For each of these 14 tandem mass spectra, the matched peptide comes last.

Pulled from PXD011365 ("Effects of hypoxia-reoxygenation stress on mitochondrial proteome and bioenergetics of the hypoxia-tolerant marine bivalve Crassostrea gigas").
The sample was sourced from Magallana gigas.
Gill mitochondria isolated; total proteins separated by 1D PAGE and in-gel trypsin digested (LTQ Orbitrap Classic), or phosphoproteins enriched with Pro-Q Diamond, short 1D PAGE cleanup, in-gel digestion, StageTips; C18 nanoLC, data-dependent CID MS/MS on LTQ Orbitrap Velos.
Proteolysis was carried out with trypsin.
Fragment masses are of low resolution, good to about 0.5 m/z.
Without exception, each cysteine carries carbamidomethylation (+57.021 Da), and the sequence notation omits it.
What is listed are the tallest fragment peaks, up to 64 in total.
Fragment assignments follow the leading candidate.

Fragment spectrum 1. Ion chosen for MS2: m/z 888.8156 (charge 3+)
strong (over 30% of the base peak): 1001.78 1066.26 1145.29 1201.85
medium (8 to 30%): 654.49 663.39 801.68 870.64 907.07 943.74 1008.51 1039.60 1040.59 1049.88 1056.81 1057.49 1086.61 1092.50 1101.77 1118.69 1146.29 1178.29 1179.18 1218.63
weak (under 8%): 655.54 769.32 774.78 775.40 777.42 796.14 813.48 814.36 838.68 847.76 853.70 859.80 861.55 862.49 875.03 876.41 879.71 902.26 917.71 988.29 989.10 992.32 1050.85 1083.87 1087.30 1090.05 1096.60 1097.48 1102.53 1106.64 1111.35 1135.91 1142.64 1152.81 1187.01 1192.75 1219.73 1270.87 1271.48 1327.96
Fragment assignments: 1039.60 y10, 1152.81 y11, 838.68 y16^2, 1001.78 y20^2, 1066.26 y21^2, 1101.77 y22^2, 1145.29 y23^2, 1201.85 y24^2, 801.68 y24^3, 663.39 b6, 1040.59 y10 isotope
Rank 1: VYISAEPAGTADSHIIPQGILEAAIK
Match confidence: 0.90

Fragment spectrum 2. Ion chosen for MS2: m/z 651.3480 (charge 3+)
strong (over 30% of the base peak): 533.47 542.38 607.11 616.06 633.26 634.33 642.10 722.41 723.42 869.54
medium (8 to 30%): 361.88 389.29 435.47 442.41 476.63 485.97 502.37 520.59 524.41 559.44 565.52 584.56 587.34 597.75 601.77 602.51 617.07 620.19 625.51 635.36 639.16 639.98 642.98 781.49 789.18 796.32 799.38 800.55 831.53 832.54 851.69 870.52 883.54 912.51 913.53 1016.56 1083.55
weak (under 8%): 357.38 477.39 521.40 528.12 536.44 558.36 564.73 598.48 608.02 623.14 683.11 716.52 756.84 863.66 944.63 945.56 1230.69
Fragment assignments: 625.51 y5, 722.41 y6, 361.88 y6^2, 869.54 y7, 435.47 y7^2, 883.54 b9, 485.97 b10^2, 1083.55 b11, 542.38 b11^2, 1230.69 b12, 616.06 b12^2, 533.47 b11-H2O^2, 607.11 b12-H2O^2, 442.41 b9^2 or b4, 723.42 y6 isotope, 870.52 y7 isotope
Rank 1: IGDRPGTSVSIFPSSIYR
Match confidence: 0.90

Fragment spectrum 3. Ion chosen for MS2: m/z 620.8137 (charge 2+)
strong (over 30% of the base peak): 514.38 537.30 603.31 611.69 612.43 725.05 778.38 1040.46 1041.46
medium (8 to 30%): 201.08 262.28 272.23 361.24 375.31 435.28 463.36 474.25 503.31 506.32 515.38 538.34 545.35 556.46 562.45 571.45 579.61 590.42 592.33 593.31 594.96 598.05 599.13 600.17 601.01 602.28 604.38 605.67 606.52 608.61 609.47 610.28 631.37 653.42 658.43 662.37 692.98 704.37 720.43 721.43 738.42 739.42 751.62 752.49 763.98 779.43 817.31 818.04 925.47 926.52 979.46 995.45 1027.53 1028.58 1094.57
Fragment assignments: 262.28 y2, 375.31 y3, 503.31 y4, 631.37 y5, 778.38 y6, 925.47 y7, 1040.46 y8, 571.45 y9^2, 201.08 b2, 610.28 b5, 738.42 b6, 979.46 b8, 1094.57 b9, 592.33 b5-H2O, 720.43 b6-H2O, 435.28 a4, 463.36 y7^2 or b4, 611.69 prec-H2O^2, 779.43 y6 isotope, 926.52 y7 isotope, 1041.46 y8 isotope
Rank 1: VTDFFQQLDK
Match confidence: 0.99

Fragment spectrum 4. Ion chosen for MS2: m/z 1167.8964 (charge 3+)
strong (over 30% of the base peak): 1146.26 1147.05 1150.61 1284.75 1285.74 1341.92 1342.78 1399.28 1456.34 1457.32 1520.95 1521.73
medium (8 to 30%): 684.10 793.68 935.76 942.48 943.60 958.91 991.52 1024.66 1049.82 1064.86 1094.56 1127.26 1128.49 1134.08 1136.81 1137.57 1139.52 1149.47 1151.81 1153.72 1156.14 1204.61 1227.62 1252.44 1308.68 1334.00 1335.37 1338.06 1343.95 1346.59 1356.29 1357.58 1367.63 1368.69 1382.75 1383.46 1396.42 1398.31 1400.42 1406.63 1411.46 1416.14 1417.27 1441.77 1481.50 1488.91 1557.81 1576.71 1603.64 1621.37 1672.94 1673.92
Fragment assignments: 942.48 y8, 1204.61 y10, 1367.63 y11, 793.68 y13^2, 1672.94 y14, 1064.86 y18^2, 1146.26 y19^2, 1227.62 y20^2, 1284.75 y21^2, 1341.92 y22^2, 1456.34 y24^2, 1520.95 y25^2, 958.91 b16^2, 1149.47 b19^2, 1024.66 y9-NH3, 1357.58 b11-NH3, 1673.92 y14 isotope
Rank 1: FNSLEDLDNYYEQVVSSMYYVFLELHGVK
Match confidence: 0.90

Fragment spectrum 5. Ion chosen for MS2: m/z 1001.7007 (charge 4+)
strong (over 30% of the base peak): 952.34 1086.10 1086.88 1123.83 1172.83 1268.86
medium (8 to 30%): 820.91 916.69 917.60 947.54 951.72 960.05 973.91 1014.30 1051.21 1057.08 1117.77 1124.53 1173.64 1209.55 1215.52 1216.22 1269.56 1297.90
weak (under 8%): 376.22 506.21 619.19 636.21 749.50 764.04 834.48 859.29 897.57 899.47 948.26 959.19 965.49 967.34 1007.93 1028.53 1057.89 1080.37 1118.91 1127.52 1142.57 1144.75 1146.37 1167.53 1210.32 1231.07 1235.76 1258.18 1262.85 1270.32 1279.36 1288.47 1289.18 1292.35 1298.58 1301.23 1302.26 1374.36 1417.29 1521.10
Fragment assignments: 899.47 y7, 1028.53 y8, 1144.75 y18^2, 820.91 y20^3, 1374.36 y23^2, 916.69 y23^3, 1057.08 y26^3, 1086.10 y27^3, 1123.83 y28^3, 1215.52 y30^3, 1268.86 y31^3, 1297.90 y32^3, 636.21 b5, 749.50 b6, 965.49 b8, 1124.53 y9-NH3, 1117.77 y28-H2O^3, 619.19 b5-NH3, 947.54 b8-H2O, 1172.83 b20^2 or y29^3, 1209.55 y30-H2O^3 or y30-NH3^3
Rank 1: ISCQFLSEYEGDDGDENEVRDKFEIEQFSVYQK
Match confidence: 0.99

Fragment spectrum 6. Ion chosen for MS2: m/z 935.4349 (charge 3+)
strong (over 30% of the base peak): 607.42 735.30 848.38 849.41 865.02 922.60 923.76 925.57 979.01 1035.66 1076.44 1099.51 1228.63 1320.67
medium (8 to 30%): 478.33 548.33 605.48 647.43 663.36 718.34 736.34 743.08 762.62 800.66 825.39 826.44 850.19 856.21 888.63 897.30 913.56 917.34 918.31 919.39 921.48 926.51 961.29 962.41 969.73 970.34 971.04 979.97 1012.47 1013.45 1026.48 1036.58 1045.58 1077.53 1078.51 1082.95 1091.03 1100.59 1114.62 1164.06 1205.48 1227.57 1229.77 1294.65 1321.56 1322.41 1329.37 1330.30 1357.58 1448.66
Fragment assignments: 478.33 y4, 607.42 y5, 735.30 y6, 848.38 y7, 961.29 y8, 1076.44 y9, 1205.48 y10, 1320.67 y11, 1448.66 y12, 548.33 b5, 647.43 b6, 925.57 b8, 1012.47 b9, 1227.57 b11, 743.08 b13^2, 800.66 b14^2, 865.02 b15^2, 922.60 b16^2, 979.01 b17^2, 1035.66 b18^2, 1164.06 b20^2, 1228.63 b21^2, 718.34 y6-NH3, 913.56 b16-H2O^2, 1026.48 b18-H2O^2, 1099.51 b10 or b19^2, 736.34 y6 isotope, 849.41 y7 isotope, 926.51 b8 isotope, 962.41 y8 isotope, 1077.53 y9 isotope, 1321.56 y11 isotope
Rank 1: VPTHIVDYSSQEQDEDILQEEMAK
Match confidence: 0.99

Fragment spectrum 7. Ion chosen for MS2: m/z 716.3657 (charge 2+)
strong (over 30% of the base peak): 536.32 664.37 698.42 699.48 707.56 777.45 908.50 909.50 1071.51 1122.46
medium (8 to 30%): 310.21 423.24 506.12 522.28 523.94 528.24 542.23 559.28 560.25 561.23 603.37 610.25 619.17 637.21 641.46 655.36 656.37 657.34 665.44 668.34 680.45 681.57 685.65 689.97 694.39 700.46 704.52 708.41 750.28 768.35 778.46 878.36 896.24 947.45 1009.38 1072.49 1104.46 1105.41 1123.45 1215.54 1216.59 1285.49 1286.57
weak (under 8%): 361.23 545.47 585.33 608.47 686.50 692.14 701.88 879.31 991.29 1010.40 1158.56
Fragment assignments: 310.21 y2, 423.24 y3, 536.32 y4, 664.37 y5, 777.45 y6, 908.50 y7, 1071.51 y8, 1158.56 y9, 1215.54 y10, 608.47 y10^2, 361.23 b4, 768.35 b7, 896.24 b8, 1009.38 b9, 1122.46 b10, 1285.49 b11, 506.12 b5-H2O, 637.21 b6-H2O, 750.28 b7-H2O, 878.36 b8-H2O, 991.29 b9-H2O, 1104.46 b10-H2O, 707.56 prec-H2O^2, 665.44 y5 isotope, 778.46 y6 isotope, 909.50 y7 isotope, 1010.40 b9 isotope, 1072.49 y8 isotope, 1105.41 b10-H2O isotope, 1123.45 b10 isotope, 1216.59 y10 isotope, 1286.57 b11 isotope
Rank 1: TDGSYMLQLLYK
Match confidence: 0.99

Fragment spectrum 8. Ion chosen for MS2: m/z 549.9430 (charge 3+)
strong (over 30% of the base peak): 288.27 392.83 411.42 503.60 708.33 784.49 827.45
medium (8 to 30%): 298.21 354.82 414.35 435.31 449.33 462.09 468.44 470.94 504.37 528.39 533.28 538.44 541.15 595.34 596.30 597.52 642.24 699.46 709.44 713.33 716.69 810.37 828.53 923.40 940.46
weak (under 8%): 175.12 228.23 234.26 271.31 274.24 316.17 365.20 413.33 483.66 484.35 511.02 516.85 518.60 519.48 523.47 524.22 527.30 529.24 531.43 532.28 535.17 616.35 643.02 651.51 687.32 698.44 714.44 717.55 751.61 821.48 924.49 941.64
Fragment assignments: 234.26 y2, 365.20 y3, 528.39 y4, 642.24 y5, 713.33 y6, 827.45 y7, 414.35 y7^2, 940.46 y8, 470.94 y8^2, 527.30 y9^2, 524.22 b5, 595.34 b6, 298.21 b6^2, 354.82 b7^2, 821.48 b8, 411.42 b8^2, 468.44 b9^2, 503.60 b10^2, 751.61 b14^2, 810.37 y7-NH3, 708.33 b7 or b13^2, 596.30 b6 isotope, 714.44 y6 isotope, 828.53 y7 isotope, 941.64 y8 isotope
Rank 1: HASEVAILNANYMSK
Match confidence: 0.99

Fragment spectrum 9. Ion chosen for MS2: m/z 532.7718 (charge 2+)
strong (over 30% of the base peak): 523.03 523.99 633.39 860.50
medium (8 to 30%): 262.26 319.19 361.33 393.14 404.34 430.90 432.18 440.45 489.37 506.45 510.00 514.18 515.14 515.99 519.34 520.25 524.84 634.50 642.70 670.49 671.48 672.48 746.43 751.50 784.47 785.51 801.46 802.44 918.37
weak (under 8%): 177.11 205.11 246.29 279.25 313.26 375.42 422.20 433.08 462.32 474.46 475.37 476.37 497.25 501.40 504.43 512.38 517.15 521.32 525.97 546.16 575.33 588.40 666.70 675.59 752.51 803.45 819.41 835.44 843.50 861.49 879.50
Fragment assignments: 246.29 y2, 361.33 y3, 462.32 y4, 519.34 y5, 633.39 y6, 746.43 y7, 860.50 y8, 430.90 y8^2, 504.43 y9^2, 205.11 b2, 319.19 b3, 432.18 b4, 546.16 b5, 819.41 b8, 918.37 b9, 501.40 y5-H2O, 843.50 y8-NH3, 801.46 b8-H2O, 177.11 a2, 404.34 a4, 575.33 a6, 523.99 prec-H2O^2, 433.08 b4 isotope, 634.50 y6 isotope, 861.49 y8 isotope
Rank 1: GFNINGTDVK
Match confidence: 0.99

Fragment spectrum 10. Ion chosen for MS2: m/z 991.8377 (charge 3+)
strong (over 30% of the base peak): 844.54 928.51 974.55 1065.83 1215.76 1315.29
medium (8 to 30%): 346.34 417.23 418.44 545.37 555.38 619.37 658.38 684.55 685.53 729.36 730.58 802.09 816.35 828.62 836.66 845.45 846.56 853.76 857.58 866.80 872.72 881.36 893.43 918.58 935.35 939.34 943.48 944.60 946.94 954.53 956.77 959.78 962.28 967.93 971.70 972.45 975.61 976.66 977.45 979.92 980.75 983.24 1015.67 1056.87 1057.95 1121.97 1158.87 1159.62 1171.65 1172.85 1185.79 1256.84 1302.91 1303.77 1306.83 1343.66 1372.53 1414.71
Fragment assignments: 346.34 y4, 417.23 y5, 545.37 y6, 658.38 y7, 729.36 y8, 844.54 y9, 1171.65 y12, 1343.66 y14, 836.66 y17^2, 684.55 b6, 816.35 b15^2, 866.80 b16^2, 1065.83 b20^2, 1158.87 b22^2, 857.58 b16-H2O^2, 943.48 y10 or y19^2, 959.78 b18^2 or b9, 845.45 y9 isotope
Rank 1: ILDQTLSTSEDVSQLTADLVDALQAGGGR
Match confidence: 0.99

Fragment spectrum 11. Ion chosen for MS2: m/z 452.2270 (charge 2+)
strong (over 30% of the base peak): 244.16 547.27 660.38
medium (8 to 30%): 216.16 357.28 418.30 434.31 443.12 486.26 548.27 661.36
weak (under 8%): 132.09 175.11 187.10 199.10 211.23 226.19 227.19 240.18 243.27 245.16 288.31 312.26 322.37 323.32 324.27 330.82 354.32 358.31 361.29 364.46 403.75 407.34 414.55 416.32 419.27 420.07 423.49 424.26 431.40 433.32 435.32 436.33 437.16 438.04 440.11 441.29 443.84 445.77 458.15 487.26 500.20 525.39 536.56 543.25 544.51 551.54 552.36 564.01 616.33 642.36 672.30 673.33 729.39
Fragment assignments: 175.11 y1, 361.29 y2, 418.30 y3, 547.27 y4, 660.38 y5, 330.82 y5^2, 244.16 b2, 357.28 b3, 486.26 b4, 543.25 b5, 729.39 b6, 226.19 b2-H2O, 216.16 a2, 443.12 prec-H2O^2, 358.31 b3 isotope, 419.27 y3 isotope, 487.26 b4 isotope, 548.27 y4 isotope, 661.36 y5 isotope
Rank 1: GWLEGWR
Match confidence: 0.99

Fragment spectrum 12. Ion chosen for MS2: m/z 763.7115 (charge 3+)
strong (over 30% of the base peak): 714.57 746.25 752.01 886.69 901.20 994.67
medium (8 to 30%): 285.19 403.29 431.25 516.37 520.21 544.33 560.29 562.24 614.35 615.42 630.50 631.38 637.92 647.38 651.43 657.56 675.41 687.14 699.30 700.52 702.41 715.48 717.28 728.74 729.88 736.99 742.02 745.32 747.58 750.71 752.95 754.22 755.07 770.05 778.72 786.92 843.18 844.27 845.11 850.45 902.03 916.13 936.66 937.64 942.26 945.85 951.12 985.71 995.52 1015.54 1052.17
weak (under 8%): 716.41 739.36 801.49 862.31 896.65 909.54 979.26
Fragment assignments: 801.49 y8, 778.72 y15^2, 843.18 y16^2, 886.69 y17^2, 951.12 y18^2, 994.67 y19^2, 1052.17 y20^2, 862.31 b7, 896.65 y9-H2O, 714.57 y7 or y14^2
Rank 1: WDSESEQPTLSDISVSVKPGK
Match confidence: 0.99

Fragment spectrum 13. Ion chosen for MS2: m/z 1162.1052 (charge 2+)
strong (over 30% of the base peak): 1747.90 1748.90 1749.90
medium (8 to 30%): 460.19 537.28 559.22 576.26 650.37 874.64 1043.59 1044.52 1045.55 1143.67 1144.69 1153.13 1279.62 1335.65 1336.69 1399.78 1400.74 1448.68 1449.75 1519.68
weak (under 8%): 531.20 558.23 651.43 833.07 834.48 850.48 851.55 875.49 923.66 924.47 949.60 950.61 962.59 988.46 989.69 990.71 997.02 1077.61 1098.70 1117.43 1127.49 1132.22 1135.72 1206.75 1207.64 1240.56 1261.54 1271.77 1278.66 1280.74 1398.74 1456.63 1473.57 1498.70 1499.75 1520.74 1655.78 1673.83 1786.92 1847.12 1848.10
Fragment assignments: 537.28 y5, 650.37 y6, 850.48 y8, 949.60 y9, 1077.61 y10, 1206.75 y11, 1335.65 y12, 1448.68 y13, 1519.68 y14, 1747.90 y16, 874.64 y16^2, 576.26 b5, 988.46 b9, 1117.43 b10, 1473.57 b13, 1673.83 b15, 1786.92 b16, 460.19 b4-NH3, 558.23 b5-H2O, 559.22 b5-NH3, 1456.63 b13-NH3, 1655.78 b15-H2O, 1153.13 prec-H2O^2, 651.43 y6 isotope, 851.55 y8 isotope, 950.61 y9 isotope, 1336.69 y12 isotope, 1520.74 y14 isotope, 1748.90 y16 isotope
Rank 1: QGQYVPMAIEEQVTVIYAGVK
Match confidence: 0.99

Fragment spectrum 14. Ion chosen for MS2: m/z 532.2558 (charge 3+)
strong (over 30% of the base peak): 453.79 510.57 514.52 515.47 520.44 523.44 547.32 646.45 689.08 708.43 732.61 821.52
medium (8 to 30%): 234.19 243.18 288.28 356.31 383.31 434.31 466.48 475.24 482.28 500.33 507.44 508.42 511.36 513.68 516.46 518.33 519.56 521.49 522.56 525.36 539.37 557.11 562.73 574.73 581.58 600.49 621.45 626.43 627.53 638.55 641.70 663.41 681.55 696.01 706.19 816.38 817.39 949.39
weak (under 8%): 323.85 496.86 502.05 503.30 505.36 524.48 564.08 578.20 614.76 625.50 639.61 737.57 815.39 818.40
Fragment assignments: 434.31 y3, 547.32 y4, 646.45 y5, 323.85 y5^2, 539.37 y9^2, 574.73 y10^2, 625.50 y11^2, 518.33 b5, 949.39 b9, 475.24 b9^2, 581.58 b11^2, 500.33 b5-H2O, 466.48 b9-H2O^2
Rank 1: ESETAPGNYVLCVR
Match confidence: 0.90